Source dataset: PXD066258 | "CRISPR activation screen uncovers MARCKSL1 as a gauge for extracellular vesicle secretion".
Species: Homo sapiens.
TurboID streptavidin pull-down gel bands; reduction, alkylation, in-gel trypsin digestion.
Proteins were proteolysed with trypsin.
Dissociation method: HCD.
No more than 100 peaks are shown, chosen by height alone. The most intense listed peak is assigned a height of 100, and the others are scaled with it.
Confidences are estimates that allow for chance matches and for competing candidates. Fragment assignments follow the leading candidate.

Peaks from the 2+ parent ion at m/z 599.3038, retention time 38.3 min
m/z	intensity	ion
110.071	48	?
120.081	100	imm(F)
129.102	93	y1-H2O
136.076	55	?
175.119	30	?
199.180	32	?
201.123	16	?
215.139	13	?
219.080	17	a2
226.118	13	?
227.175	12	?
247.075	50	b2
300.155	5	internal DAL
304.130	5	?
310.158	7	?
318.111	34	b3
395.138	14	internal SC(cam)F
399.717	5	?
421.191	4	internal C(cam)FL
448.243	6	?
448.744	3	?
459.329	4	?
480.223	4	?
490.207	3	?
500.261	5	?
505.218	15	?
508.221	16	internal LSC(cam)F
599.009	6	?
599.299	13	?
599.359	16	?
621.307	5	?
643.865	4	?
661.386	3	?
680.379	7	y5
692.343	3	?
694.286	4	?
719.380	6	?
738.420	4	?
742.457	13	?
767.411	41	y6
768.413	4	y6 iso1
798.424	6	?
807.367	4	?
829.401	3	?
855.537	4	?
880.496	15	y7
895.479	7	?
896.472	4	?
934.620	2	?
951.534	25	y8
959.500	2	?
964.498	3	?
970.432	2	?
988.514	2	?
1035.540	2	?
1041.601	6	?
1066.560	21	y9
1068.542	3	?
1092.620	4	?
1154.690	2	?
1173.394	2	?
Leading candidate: MDALSC(cam)FLIK
Est. probability: 99%
Modified residues: carbamidomethylation on C6 | Chemical formula: C53H88N12O15S2 | Calculated mass: 1196.5934 Da | Precursor mass error: -0.3 ppm | Intensity explained: 52% | Bonds covered: 5 of 9 | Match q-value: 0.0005 | Observed mass: 1196.593 Da | Order taken from the database: C6-K10